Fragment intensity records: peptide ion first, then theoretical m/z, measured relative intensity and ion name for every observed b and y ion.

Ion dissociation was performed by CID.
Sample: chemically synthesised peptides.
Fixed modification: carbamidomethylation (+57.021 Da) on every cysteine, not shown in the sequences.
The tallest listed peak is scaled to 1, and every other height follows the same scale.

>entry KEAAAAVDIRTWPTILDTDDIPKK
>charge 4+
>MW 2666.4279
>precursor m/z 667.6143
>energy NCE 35
   Ion m/z      Abund assignment
   186.634       0.01       y3^2
   236.132       0.01       b5^2
   239.138       0.01       y6^3
   243.176       0.06       y4^2
   258.145       0.01         b2
   275.208       0.02         y2
   300.689       0.02       y5^2
   311.163       0.01       y8^3
   321.184       0.01       b7^2
   329.182       0.01         b3
   342.529       0.01      b10^3
   358.203       0.01       y6^2
   372.261       0.20         y3
   376.212       0.01      b11^3
   378.698       0.01       b8^2
   386.552       0.01      y10^3
   400.219       0.01         b4
   408.727       0.09       y7^2
   435.240       0.01       b9^2
   452.585       0.01      y12^3
   466.240       0.05       y8^2
   471.256       0.02         b5
   485.345       0.21         y4
   504.272       0.04      b14^3
   514.612       0.04      y13^3
   522.782       0.11       y9^2
   542.293       0.07         b6
   548.294       0.01      y14^3
   563.814       0.03      b11^2
   579.324       0.06      y10^2
   579.661       0.06      b16^3
   600.328       0.09      y15^3
   600.372       0.09         y5
   618.004       0.01      b17^3
   641.362       0.04         b7
   651.686       0.03      b18^3
   656.854       0.16      b12^2
   676.365       0.01      y17^3
   678.374       0.03      y12^2
   690.029       0.01      b19^3
   705.380       0.02      b13^2
   709.388       0.01      y18^3
   715.398       0.13         y6
   728.371       0.02      b20^3
   733.067       0.01      y19^3
   755.904       0.24      b14^2
   756.389       1.00         b8
   756.746       1.00      y20^3
   766.065       0.01      b21^3
   771.414       0.02      y13^2
   780.425       0.05      y21^3
   798.416       0.10      b22^3
   804.104       0.25      y22^3
   812.446       0.73      b15^2
   816.446       0.18         y7
   821.938       0.01      y14^2
   841.115       0.12      b23^3
   847.118       0.44      y23^3
   868.988       0.16      b16^2
   869.473       0.19         b9
   899.989       0.01      y15^2
   926.502       0.19      b17^2
   931.473       0.41         y8
   956.531       0.02      y16^2
   977.026       0.01      b18^2
  1014.044       0.04      y17^2
  1025.574       0.01        b10
  1034.539       0.05      b19^2
  1044.557       0.18         y9
  1063.578       0.04      y18^2
  1092.053       0.38      b20^2
  1099.097       0.04      y19^2
  1126.621       0.01        b11
  1134.615       0.02      y20^2
  1148.595       0.07      b21^2
  1157.641       0.02        y10
  1170.134       0.01      y21^2
  1197.121       0.01      b22^2
  1205.652       0.01      y22^2
  1258.689       0.01        y11
  1270.174       0.01      y23^2
  1312.701       0.01        b12
  1355.742       0.01        y12
  1409.754       0.01        b13
  1510.801       0.01        b14
  1541.821       0.01        y13
  1623.885       0.01        b15
  1642.869       0.01        y14
//

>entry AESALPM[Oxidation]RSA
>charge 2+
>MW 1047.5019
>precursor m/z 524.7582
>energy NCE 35
   Ion m/z      Abund assignment
   177.087       0.01         y2
   201.087       0.06         b2
   288.119       0.03         b3
   289.142       0.01       y5^2
   333.188       0.03         y3
   345.684       0.01       y6^2
   359.156       0.05         b4
   381.202       0.01       y7^2
   424.718       0.11       y8^2
   436.718       0.03       b8^2
   472.240       0.52         b5
   480.223       0.10         y4
   480.234       0.10       b9^2
   489.240       0.02       y9^2
   569.293       0.01         b6
   577.276       1.00         y5
   690.360       0.12         y6
   716.328       0.02         b7
   761.397       0.04         y7
   848.429       0.12         y8
   872.429       0.02         b8
   959.461       0.01         b9
   977.472       0.01         y9
//

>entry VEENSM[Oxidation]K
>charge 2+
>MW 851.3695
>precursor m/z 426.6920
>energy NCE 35
   Ion m/z      Abund assignment
   147.113       0.01         y1
   229.118       0.39         b2
   248.115       0.01       y4^2
   294.148       0.01         y2
   312.637       0.01       y5^2
   358.161       0.04         b3
   377.158       0.03       y6^2
   381.180       0.03         y3
   472.204       0.01         b4
   495.223       0.10         y4
   559.236       0.01         b5
   624.266       1.00         y5
   706.271       0.02         b6
   753.308       0.18         y6
//

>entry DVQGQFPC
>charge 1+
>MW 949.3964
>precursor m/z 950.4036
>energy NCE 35
   Ion m/z      Abund assignment
   276.101       0.02         y2
   343.161       0.01         b3
   400.183       0.01         b4
   423.170       0.10         y3
   528.241       0.04         b5
   551.228       0.01         y4
   608.250       0.03         y5
   675.310       1.00         b6
   736.308       0.06         y6
   772.362       0.03         b7
   835.377       0.01         y7
//

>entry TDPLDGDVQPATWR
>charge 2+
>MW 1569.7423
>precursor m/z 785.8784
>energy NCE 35
   Ion m/z      Abund assignment
   314.135       0.01         b3
   361.198       0.04         y2
   427.219       0.02         b4
   429.235       0.01       y7^2
   462.246       0.04         y3
   515.259       0.01       y9^2
   533.283       0.01         y4
   542.246       0.04         b5
   572.773       0.01      y10^2
   599.267       0.01         b6
   629.315       0.01      y11^2
   630.336       0.37         y5
   677.841       1.00      y12^2
   714.294       0.04         b7
   735.355       0.02      y13^2
   758.394       0.19         y6
   813.362       0.11         b8
   857.463       0.07         y7
   941.421       0.25         b9
   972.490       0.03         y8
  1029.511       0.13         y9
  1038.474       0.01        b10
  1109.511       0.02        b11
  1144.538       0.07        y10
  1210.559       0.03        b12
  1257.622       0.01        y11
  1354.675       0.01        y12
  1396.638       0.01        b13
  1469.702       0.01        y13
//

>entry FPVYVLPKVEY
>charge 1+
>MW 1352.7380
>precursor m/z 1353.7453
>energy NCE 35
   Ion m/z      Abund assignment
   410.192       0.01         y3
   507.260       0.04         b4
   538.287       0.04         y4
   606.329       0.21         b5
   635.340       0.93         y5
   719.413       0.66         b6
   748.424       0.28         y6
   816.465       0.04         b7
   847.492       0.07         y7
   944.560       0.21         b8
  1010.556       0.18         y8
  1043.629       1.00         b9
  1109.624       0.13         y9
  1172.671       0.94        b10
  1206.677       0.05        y10
//

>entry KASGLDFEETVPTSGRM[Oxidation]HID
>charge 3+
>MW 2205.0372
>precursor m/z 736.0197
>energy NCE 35
   Ion m/z      Abund assignment
   229.142       0.01       b5^2
   247.129       0.02         y2
   266.115       0.01       y4^2
   287.171       0.01         b3
   344.166       0.01       y5^2
   344.193       0.01         b4
   360.190       0.03       b7^2
   384.188       0.02         y3
   416.193       0.05       y7^2
   457.277       0.07         b5
   466.716       0.02       y8^2
   489.232       0.03       b9^2
   515.243       0.53       y9^2
   539.756       0.07      b10^2
   564.777       0.06      y10^2
   572.304       0.09         b6
   589.290       0.05      b11^2
   615.301       0.04      y11^2
   637.817       0.03      b12^2
   679.822       0.07      y12^2
   687.324       0.02         y5
   688.341       0.01      b13^2
   719.372       0.10         b7
   744.343       0.05      y13^2
   744.346       0.05         y6
   760.367       0.01      b15^2
   817.878       0.11      y14^2
   831.378       0.09         y7
   838.418       0.03      b16^2
   848.415       0.08         b8
   875.391       0.08      y15^2
   911.936       0.06      b17^2
   931.933       0.01      y16^2
   932.425       0.13         y8
   960.444       0.06      y17^2
   977.457       0.09         b9
   980.465       0.44      b18^2
  1003.960       0.25      y18^2
  1029.478       1.00         y9
  1039.478       0.37      y19^2
  1078.505       0.22        b10
  1128.547       0.02        y10
  1177.573       0.40        b11
  1229.594       0.01        y11
  1358.637       0.01        y12
  1375.674       0.01        b13
  1462.706       0.01        b14
  1634.748       0.01        y14
//

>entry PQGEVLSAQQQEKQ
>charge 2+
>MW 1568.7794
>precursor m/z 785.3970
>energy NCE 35
   Ion m/z      Abund assignment
   226.119       0.05         b2
   275.171       0.08         y2
   283.140       0.06         b3
   404.214       0.06         y3
   412.183       0.28         b4
   430.217       0.01       y7^2
   511.251       0.24         b5
   530.275       0.01       y9^2
   532.273       0.08         y4
   624.335       0.54         b6
   644.331       0.04      y11^2
   660.331       0.13         y5
   711.367       0.15         b7
   712.362       0.08      b13^2
   736.871       0.05      y13^2
   788.390       0.01         y6
   859.427       0.30         y7
   910.463       0.19         b9
   946.459       1.00         y8
  1038.521       0.15        b10
  1059.543       0.60         y9
  1158.611       0.28        y10
  1166.580       0.14        b11
  1287.654       0.04        y11
  1295.623       0.27        b12
  1344.675       0.40        y12
  1423.718       0.10        b13
  1472.734       0.01        y13
//

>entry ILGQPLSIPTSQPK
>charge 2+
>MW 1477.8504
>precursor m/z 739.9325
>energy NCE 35
   Ion m/z      Abund assignment
   227.175       0.04         b2
   244.166       0.01         y2
   284.197       0.01         b3
   372.224       0.01         y3
   412.255       0.17         b4
   429.240       0.01       y8^2
   459.256       0.01         y4
   509.308       0.01         b5
   534.308       0.12      y10^2
   560.304       0.01         y5
   598.338       0.01      y11^2
   622.392       0.04         b6
   626.848       0.05      y12^2
   657.357       0.35         y6
   683.390       0.02      y13^2
   709.424       0.05         b7
   770.441       0.08         y7
   822.508       0.14         b8
   857.473       0.11         y8
   919.561       0.01         b9
   970.557       0.03         y9
  1020.609       0.01        b10
  1067.609       1.00        y10
  1107.641       0.01        b11
  1195.668       0.01        y11
  1235.699       0.04        b12
  1252.690       0.06        y12
  1332.752       0.01        b13
//

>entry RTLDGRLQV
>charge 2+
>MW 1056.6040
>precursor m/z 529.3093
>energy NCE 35
   Ion m/z      Abund assignment
   243.637       0.01       b4^2
   246.145       0.01         y2
   258.156       0.01         b2
   258.169       0.01       y4^2
   272.148       0.01       b5^2
   344.193       0.01       y6^2
   350.198       0.08       b6^2
   359.229       0.01         y3
   371.240       0.03         b3
   406.741       0.04       b7^2
   451.259       0.01       y8^2
   470.770       0.20       b8^2
   486.267       1.00         b4
   515.330       0.01         y4
   543.289       0.01         b5
   572.352       0.98         y5
   687.378       0.02         y6
   699.390       0.02         b6
   800.462       0.04         y7
   812.474       0.01         b7
   901.510       0.10         y8
   940.532       0.01         b8
//

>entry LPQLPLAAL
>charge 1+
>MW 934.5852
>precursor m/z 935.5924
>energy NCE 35
   Ion m/z      Abund assignment
   274.176       0.01         y3
   339.203       0.21         b3
   387.260       0.01         y4
   452.287       0.25         b4
   484.313       0.84         y5
   549.340       0.16         b5
   597.397       0.20         y6
   662.424       0.28         b6
   725.456       0.06         y7
   733.461       0.90         b7
   804.498       1.00         b8
   822.508       0.16         y8
//

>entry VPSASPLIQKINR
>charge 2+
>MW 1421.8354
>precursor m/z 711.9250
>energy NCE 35
   Ion m/z      Abund assignment
   284.160       0.01         b3
   289.162       0.03         y2
   355.198       0.03         b4
   386.245       0.01       y6^2
   402.246       0.05         y3
   442.230       0.07         b5
   491.314       0.14       y8^2
   511.306       0.01      b10^2
   530.341       0.08         y4
   534.830       0.12       y9^2
   539.282       0.01         b6
   567.848       0.01      b11^2
   570.348       0.09      y10^2
   613.864       0.17      y11^2
   652.366       0.03         b7
   658.399       0.19         y5
   662.391       1.00      y12^2
   765.451       0.04         b8
   771.484       0.10         y6
   884.568       0.05         y7
   893.509       0.02         b9
   981.620       0.73         y8
  1021.604       0.03        b10
  1068.652       0.19         y9
  1134.688       0.02        b11
  1139.690       0.06        y10
  1226.722       0.14        y11
  1248.731       0.03        b12
  1323.774       0.01        y12
//